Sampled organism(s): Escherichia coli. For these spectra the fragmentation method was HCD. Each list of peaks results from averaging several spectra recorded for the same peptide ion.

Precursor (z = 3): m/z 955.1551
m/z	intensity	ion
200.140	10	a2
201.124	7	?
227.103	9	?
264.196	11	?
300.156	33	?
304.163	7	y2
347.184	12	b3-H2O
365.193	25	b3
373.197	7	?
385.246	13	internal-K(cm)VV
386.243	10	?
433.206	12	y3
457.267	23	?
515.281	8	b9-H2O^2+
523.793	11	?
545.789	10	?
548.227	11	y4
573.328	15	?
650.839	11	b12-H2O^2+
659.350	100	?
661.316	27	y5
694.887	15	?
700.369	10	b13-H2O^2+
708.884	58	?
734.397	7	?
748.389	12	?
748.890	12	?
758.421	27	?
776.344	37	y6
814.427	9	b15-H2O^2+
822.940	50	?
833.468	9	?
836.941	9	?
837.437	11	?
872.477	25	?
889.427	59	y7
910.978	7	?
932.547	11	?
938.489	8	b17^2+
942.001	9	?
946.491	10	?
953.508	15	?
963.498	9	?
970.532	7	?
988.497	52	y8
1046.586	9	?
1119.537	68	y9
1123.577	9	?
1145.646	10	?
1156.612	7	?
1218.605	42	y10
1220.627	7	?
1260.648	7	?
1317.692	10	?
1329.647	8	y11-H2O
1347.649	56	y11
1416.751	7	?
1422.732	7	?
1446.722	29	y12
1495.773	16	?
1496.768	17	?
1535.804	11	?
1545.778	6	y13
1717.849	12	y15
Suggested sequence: NIHPSK(cm)VVNVGDVVEVMVLDIDEER
Confidence: 99%
Lower-ranked matches: -
Modifications: carboxymethylation on K6; Molecular formula: C123H203N33O43S; Monoisotopic mass: 2862.4433 Da; Share of listed intensity explained: 45%; Bonds covered: 14 of 24; Protein's organism: Escherichia coli; Order not shown by the fragments: N1-H3, P4-V10, G11-D12, E24-R25